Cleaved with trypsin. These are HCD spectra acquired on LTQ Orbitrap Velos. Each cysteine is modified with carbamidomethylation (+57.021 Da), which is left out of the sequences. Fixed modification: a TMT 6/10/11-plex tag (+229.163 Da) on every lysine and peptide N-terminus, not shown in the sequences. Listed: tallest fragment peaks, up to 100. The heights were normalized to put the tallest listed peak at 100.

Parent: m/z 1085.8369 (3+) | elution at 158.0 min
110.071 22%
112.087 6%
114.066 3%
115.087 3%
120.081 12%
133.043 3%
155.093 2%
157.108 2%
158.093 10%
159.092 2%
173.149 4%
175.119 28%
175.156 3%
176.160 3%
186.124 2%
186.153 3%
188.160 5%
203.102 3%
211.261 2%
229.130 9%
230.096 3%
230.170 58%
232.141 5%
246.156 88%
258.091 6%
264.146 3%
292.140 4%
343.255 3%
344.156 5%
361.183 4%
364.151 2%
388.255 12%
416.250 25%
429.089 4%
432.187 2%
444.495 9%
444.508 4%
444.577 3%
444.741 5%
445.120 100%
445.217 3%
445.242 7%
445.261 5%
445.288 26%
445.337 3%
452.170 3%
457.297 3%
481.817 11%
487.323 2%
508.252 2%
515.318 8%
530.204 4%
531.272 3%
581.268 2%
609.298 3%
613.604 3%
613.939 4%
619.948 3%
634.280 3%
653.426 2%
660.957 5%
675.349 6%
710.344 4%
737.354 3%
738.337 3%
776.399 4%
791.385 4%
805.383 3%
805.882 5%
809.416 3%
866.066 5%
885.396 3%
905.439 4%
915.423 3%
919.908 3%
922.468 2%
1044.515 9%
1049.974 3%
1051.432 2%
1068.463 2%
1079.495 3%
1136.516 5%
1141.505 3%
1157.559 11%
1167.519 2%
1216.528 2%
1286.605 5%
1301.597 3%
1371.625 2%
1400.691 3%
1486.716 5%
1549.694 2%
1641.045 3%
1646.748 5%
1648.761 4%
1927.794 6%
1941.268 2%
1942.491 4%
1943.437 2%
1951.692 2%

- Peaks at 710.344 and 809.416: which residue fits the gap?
  The spacing of 99.072 matches valine (V), whose residue mass is 99.068.

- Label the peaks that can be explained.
  y1 +R: 175.119
y2 +A: 246.156
y3 +D: 361.183
y4 +F: 508.252
y5 +T: 609.298
y6 +T: 710.344
y7 +V: 809.416
y11: 1157.559
y12 +E: 1286.605
y14 +SL: 1486.716
y15 +C: 1646.748
b1 +W: 416.250
b2 +V: 515.318
b3 +C: 675.349
b4 +T: 776.399
b5 +E: 905.439
b6++ +R: 531.272
b11++: 805.383
b12++ +C: 885.396
b15++ +SLE: 1049.974
y1-H2O: 157.108
y1-NH3: 158.093
y2-NH3: 229.130
y3-NH3: 344.156
y21-NH3++: 1167.519
b6-NH3: 1044.515
b8-NH3: 1301.597
b13-H2O++: 919.908
b18-H2O++: 1141.505
a1: 388.255
a2: 487.323
int TT: 203.102
int PC-CO: 230.096
int PC: 258.091
int PGH: 292.140
int TFD: 364.151
int CPGH: 452.170
imm(H): 110.071
imm(R-NH3): 112.087
imm(F): 120.081
imm(C(cam)): 133.043
imm(W): 159.092
intact tag: 230.170
b11++ isotope: 805.882

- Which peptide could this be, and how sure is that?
  WVCTERPCPGHCSLEGGSFVTTFDAR
Estimated confidence: very high

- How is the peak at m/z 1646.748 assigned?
  Ion y15 is the peak at m/z 1646.748: the last 15 residues (CSLEGGSFVTTFDAR), charge 1+.

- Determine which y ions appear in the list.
  y1, y2, y3, y4, y5, y6, y7, y11, y12, y14 and y15.

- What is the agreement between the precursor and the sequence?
  m/z calculated: 1085.8372. Resulting error: -0.3 ppm.